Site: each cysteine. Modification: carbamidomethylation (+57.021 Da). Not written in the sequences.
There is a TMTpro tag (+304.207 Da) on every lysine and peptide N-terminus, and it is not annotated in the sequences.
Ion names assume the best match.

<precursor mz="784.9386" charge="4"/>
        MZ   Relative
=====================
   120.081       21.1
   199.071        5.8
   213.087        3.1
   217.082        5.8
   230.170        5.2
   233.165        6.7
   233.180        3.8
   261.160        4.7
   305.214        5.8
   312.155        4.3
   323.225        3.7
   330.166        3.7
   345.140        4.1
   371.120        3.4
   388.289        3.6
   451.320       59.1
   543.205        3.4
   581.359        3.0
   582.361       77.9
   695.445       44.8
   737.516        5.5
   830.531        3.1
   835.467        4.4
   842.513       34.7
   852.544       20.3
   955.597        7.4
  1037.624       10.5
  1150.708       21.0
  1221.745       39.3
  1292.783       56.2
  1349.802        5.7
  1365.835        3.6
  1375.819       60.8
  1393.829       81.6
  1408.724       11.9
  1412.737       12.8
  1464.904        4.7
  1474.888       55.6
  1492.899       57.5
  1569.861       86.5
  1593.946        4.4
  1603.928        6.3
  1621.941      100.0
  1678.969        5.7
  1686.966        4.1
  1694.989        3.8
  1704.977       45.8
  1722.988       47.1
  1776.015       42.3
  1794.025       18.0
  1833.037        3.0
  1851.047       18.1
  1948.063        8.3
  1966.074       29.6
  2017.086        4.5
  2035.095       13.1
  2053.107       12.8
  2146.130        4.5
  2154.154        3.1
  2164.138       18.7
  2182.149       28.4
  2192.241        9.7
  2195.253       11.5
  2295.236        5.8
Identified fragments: 451.320 (y1 +K), 582.361 (y2 +M), 695.445 (y3 +L), 842.513 (y4 +F), 955.597 (y5 +L), 737.516 (b1 +K), 852.544 (b2 +N(deam)), 1037.624 (b4 +GQ), 1150.708 (b5 +L), 1221.745 (b6 +A), 1292.783 (b7 +A), 1393.829 (b8 +T), 1492.899 (b9 +V), 1621.941 (b10 +E), 1722.988 (b11 +T), 1794.025 (b12 +A), 1851.047 (b13 +G), 1966.074 (b14 +D), 2053.107 (b15 +S), 2182.149 (b16 +E), 2295.236 (b17 +L), 1375.819 (b8-H2O), 1474.888 (b9-H2O), 1603.928 (b10-H2O), 1704.977 (b11-H2O), 1776.015 (b12-H2O), 1833.037 (b13-H2O), 1948.063 (b14-H2O), 2035.095 (b15-H2O), 2164.138 (b16-H2O), 1365.835 (a8), 1464.904 (a9), 1593.946 (a10), 1694.989 (a11), 2154.154 (a16), 199.071 (SE-H2O internal), 217.082 (SE internal), 233.165 (LF-CO internal), 261.160 (LF internal), 312.155 (TVE-H2O internal), 330.166 (TVE internal), 345.140 (TAGD internal), 120.081 (immonium F), 305.214 (whole tag)
Candidate: KN(deam)GQLAATVETAGDSELFLMK
Match probability: 0.99
Not ruled out: nothing close
Mods: deamidation on N2
Molecular formula: C120[13C]21H233N27[15N]6O43S
Theoretical neutral mass: 3135.7307 Da
Intensity explained: 85%
Cleavages seen: 19 of 20
Order taken from the database: G3-Q4

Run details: Material from Rattus norvegicus was analysed. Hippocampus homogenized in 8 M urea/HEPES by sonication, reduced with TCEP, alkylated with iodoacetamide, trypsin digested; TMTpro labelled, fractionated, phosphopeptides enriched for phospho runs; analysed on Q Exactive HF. Sample details: material: hippocampus; time: aged (70 weeks old at start); tmt mix: ethanol gavage and water gavage rats; fraction: 3. Proteolysis was carried out with trypsin. The spectra were recorded on Q Exactive HF.